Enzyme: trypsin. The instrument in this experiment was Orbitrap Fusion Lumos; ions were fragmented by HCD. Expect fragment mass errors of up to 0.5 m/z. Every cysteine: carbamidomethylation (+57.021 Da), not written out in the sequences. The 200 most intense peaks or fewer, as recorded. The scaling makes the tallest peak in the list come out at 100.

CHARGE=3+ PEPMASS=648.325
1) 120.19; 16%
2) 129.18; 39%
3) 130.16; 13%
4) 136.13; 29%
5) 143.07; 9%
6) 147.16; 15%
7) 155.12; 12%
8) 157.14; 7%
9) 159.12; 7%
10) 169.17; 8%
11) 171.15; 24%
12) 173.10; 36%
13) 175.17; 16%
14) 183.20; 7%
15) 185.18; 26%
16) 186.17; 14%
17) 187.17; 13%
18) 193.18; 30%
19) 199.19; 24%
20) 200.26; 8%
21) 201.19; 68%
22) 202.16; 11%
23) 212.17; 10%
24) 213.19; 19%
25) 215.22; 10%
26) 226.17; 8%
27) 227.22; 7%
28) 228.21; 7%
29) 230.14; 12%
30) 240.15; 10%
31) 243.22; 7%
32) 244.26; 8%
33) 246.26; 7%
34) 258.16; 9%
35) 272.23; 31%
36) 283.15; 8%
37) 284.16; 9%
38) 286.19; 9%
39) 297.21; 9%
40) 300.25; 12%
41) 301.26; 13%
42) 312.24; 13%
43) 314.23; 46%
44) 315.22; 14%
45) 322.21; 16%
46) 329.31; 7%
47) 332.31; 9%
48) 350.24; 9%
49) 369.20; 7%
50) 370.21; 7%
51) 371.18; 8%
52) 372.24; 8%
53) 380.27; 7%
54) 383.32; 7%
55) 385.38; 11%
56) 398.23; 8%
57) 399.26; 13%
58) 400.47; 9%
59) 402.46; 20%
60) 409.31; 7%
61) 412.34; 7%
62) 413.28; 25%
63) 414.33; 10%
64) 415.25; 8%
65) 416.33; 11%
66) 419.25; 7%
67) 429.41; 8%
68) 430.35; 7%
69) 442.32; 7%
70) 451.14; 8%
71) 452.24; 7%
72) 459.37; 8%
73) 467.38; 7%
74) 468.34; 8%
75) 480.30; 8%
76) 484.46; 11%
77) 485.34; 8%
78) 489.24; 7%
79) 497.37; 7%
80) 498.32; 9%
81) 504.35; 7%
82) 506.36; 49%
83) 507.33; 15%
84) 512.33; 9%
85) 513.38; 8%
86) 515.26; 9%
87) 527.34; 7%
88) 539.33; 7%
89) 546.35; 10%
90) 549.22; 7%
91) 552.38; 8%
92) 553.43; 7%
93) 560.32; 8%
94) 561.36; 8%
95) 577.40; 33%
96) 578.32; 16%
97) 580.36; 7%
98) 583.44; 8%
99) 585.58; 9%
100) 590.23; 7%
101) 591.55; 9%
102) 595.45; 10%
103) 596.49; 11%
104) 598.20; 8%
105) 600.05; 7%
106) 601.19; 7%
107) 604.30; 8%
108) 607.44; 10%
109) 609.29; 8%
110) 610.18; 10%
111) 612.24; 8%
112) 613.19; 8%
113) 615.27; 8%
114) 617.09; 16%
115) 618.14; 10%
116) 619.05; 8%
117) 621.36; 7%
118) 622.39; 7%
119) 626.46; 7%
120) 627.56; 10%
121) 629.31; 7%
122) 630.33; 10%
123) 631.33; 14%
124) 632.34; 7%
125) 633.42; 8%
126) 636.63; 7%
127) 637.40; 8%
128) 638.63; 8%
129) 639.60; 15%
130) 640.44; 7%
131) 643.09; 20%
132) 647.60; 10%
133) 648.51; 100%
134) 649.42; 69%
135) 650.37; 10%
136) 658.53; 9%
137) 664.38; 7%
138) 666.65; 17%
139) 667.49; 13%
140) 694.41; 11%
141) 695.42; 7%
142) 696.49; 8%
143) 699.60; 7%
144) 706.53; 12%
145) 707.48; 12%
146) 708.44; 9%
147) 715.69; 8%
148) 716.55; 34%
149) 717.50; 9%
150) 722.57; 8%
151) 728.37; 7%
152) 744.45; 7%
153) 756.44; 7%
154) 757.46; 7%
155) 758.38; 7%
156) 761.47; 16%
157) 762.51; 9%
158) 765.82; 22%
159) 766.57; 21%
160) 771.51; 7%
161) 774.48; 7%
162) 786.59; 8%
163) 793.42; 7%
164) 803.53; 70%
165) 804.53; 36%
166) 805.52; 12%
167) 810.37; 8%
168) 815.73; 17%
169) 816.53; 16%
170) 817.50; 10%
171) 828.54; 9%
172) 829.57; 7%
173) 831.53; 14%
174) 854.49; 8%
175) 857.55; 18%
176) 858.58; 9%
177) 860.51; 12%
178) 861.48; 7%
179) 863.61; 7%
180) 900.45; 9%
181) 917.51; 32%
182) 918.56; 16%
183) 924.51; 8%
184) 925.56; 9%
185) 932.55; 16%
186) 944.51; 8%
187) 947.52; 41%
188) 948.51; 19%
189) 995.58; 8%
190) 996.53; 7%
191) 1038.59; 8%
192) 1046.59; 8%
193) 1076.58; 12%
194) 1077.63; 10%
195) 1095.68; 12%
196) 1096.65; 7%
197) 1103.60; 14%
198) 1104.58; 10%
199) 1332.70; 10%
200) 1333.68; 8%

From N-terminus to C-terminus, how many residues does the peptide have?
The peptide has 18 residues.

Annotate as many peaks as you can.
175.17 → y1 +R
272.23 → y2 +P
409.31 → y3 +H
506.36 → y4 +P
577.40 → y5 +A
803.53 → y7 +PE
917.51 → y8 +N
1046.59 → y9 +E
1103.60 → y10 +G
552.38 → y10^2
1332.70 → y12 +DN
716.55 → y13^2 +V
765.82 → y14^2 +V
201.19 → b2 +AE
314.23 → b3 +I
413.28 → b4 +V
512.33 → b5 +V
173.10 → a2
414.33 → b4+i
507.33 → y4+i
578.32 → y5+i
804.53 → y7+i
918.56 → y8+i
1104.58 → y10+i
1333.68 → y12+i

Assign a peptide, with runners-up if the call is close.
AEIVVVDNGENPEAPHPR
Probability correct: 0.99

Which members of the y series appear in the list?
y1, y2, y3, y4, y5, y7, y8, y9, y10, y12, y13 and y14.